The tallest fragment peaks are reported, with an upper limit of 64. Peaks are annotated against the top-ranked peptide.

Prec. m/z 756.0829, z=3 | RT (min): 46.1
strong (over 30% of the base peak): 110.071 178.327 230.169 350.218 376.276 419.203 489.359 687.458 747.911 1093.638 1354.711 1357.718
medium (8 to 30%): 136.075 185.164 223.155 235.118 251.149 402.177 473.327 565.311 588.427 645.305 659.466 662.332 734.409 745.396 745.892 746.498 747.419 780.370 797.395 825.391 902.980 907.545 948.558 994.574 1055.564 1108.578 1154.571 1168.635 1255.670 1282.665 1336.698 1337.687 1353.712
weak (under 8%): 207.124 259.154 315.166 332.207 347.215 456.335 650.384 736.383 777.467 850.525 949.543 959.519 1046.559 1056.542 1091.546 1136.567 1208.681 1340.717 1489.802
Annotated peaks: 376.276 is y1, 489.359 is y2, 588.427 is y3, 659.466 is y4, 746.498 is y5, 948.558 is y7, 1168.635 is y9, 1255.670 is y10, 1489.802 is y12, 745.396 is y12^2, 350.218 is b3, 777.467 is b7, 736.383 is y12-18^2, 332.207 is b3-18, 185.164 is a2, 315.166 is int(LSN), 110.071 is H immonium, 136.075 is Y immonium, 230.169 is cleaved tag, 745.892 is y12^2 13C
Best match: VIHLSNLPHSGYSDSAVLK(tmt) (near certain)
Matched intensity: 33%
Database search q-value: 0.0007
Organism: Homo sapiens
Neutral mass: 2265.227 Da

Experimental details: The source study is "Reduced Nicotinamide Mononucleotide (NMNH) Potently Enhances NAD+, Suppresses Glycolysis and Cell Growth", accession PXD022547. Derived from Homo sapiens. Sample details: material: cultured cells. The digestion used trypsin. Recorded with HCD fragmentation (instrument: Orbitrap Fusion Lumos).